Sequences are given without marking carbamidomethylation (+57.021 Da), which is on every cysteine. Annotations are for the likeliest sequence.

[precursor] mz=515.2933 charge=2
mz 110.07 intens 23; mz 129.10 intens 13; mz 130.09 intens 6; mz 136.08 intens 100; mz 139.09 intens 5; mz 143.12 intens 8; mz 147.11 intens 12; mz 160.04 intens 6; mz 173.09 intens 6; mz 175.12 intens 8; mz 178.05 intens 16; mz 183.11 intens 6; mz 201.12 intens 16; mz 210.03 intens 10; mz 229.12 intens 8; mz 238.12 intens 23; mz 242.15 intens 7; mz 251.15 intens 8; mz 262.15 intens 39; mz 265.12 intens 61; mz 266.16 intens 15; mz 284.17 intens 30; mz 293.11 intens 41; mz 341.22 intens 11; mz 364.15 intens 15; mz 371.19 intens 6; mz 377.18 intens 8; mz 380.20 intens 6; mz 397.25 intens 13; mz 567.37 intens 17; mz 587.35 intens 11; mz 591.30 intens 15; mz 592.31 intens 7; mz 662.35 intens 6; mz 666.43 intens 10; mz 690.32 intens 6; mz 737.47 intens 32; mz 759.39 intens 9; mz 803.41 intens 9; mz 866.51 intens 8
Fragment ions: y1 = 147.11; y2 = 284.17; y3 = 397.25; y5 = 567.37; y6 = 666.43; y7 = 737.47; y8 = 866.51; b2 = 293.11; b3 = 364.15; y1-H2O = 129.10; y1-NH3 = 130.09; y2-H2O = 266.16; a2 = 265.12; internal AVA = 242.15; internal IH = 251.15; internal AVAV = 341.22; internal EAVA = 371.19; Imm-H = 110.07; Imm-Y = 136.08
Best candidate: YEAVAVIHK
Assignment confidence: confident
Modified residues: none | Calculated monoisotopic mass: 1028.5655 Da | Precursor error: +6.4 ppm | Measured neutral mass: 1028.572 Da | Stretches of unproven order: A5-V6

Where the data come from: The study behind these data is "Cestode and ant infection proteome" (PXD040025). In terms of species, the sample is from Temnothorax nylanderi. Digestion protease: trypsin. The peptide ions were fragmented by HCD; the mass spectrometer was Q Exactive HF.